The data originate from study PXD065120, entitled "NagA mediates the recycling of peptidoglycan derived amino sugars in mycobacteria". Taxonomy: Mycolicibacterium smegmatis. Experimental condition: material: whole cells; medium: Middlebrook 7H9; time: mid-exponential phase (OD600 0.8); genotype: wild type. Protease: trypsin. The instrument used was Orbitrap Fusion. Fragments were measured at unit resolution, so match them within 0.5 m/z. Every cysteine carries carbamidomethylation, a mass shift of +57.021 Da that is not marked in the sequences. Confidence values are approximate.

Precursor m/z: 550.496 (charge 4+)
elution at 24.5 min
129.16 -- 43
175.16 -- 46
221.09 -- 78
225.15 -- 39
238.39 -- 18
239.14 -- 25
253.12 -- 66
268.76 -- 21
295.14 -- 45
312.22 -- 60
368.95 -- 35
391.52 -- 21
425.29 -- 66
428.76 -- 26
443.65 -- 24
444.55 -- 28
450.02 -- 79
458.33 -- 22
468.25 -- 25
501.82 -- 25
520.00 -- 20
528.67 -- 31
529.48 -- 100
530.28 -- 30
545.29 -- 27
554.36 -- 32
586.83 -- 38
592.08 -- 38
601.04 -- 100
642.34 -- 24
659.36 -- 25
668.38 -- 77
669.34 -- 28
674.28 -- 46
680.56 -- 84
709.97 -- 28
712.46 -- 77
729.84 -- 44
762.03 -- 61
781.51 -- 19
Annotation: 175.16 [y_1 +R], 312.22 [y_2 +H], 425.29 [y_3 +I], 554.36 [y_4 +E], 668.38 [y_5 +N], 781.51 [y_6 +L], 391.52 [y_6^2+], 253.12 [b_2 +DH], 601.04 [b_10^2+], 674.28 [b_11^2+ +M[Oxidation]], 450.02 [b_11^3+], 709.97 [b_12^2+ +A], 225.15 [a_2], 669.34 [y_5 iso1]
Putative peptide: DHNDTVDHEHM[Oxidation]ALNEIHR
Match confidence: very high
Lower-ranked matches: none
PTMs: oxidation on M11
Chemical formula: C89H135N31O33S
Matched intensity: 41%
Bond coverage: 9 of 17
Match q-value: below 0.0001
Observed mass: 2197.955 Da
Order taken from the database: D1-H2, N3-H10